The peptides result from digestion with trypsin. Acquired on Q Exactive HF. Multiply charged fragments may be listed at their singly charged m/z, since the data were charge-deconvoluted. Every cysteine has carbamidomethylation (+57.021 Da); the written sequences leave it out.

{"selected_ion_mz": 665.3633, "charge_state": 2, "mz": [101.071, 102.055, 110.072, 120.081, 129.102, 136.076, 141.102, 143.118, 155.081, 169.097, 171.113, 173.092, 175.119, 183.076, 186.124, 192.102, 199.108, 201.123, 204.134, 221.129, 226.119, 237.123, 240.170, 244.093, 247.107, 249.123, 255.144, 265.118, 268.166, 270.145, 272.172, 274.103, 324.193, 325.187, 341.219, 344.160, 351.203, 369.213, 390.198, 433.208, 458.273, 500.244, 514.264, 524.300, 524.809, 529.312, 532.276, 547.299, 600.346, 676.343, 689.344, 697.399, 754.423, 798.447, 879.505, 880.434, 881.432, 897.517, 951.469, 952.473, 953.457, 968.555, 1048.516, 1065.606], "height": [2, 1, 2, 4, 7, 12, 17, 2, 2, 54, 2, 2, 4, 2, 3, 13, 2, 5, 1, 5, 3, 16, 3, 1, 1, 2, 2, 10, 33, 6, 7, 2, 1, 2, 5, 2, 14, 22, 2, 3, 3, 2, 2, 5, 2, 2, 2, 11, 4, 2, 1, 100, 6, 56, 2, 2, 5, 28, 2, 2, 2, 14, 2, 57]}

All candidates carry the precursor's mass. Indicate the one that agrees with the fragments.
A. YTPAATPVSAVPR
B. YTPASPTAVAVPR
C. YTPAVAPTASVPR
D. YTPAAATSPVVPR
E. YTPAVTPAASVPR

Option E, YTPAVTPAASVPR. b and y ion matches: 8 for A, 7 for B, 11 for C, 8 for D and 13 for E.

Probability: 0.99
Matched peaks:
mz,ion
697.40,y7
1065.61,y11
798.45,y8
169.10,PA internal
268.17,PAV internal
897.52,y9
369.21,TPAV internal
141.10,PA-CO internal
237.12,a2
968.56,y10
136.08,imm Y
265.12,b2
272.17,y2
270.15,TPA internal
524.30,y11-H2O²⁺
201.12,VT internal
600.35,y6
175.12,y1
433.21,b4
458.27,y4
255.14,y2-NH3
529.31,y5
879.51,y9-H2O
344.16,b3-H2O
199.11,TP internal
514.26,b5-H2O
532.28,b5
171.11,AV internal
143.12,AV-CO internal
247.11,b2-H2O